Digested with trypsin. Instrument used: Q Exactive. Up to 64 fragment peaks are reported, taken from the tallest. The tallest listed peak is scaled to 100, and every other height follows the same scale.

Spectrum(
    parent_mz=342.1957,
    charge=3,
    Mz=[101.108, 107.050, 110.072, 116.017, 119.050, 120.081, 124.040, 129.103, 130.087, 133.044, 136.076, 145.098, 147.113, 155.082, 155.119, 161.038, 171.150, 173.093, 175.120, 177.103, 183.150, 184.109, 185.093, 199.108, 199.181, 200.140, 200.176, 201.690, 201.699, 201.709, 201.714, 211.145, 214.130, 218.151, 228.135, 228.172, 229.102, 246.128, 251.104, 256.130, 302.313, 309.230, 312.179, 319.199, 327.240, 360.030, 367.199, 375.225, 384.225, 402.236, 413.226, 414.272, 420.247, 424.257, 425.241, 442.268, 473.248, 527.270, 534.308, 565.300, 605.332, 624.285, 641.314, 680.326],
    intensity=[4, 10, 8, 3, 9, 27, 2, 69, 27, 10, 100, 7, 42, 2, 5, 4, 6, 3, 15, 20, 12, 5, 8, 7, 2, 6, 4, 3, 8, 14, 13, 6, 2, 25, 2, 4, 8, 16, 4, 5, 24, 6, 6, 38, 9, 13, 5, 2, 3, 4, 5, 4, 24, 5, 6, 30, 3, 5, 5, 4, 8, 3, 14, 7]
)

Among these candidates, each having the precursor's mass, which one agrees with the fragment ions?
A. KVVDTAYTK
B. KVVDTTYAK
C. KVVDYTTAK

Answer: C (KVVDYTTAK).

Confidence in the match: 0.99
Peak labels: a1 = 101.108 | y1-18 = 129.103 | y1-17 = 130.087 | immonium Y = 136.076 | internal TA-28 = 145.098 | y1 = 147.113 | internal TA-18 = 155.082 | b3-18^2 = 155.119 | internal TA = 173.093 | y2-18 = 200.140 | a2 = 200.176 | b2-17 = 211.145 | y2 = 218.151 | b2 = 228.172 | b3-18 = 309.230 | y3 = 319.199 | b3 = 327.240 | y4-18 = 402.236 | a4 = 414.272 | y4 = 420.247 | b4-18 = 424.257 | b4-17 = 425.241 | b4 = 442.268 | y5-18 = 565.300 | b5 = 605.332 | y6-18 = 680.326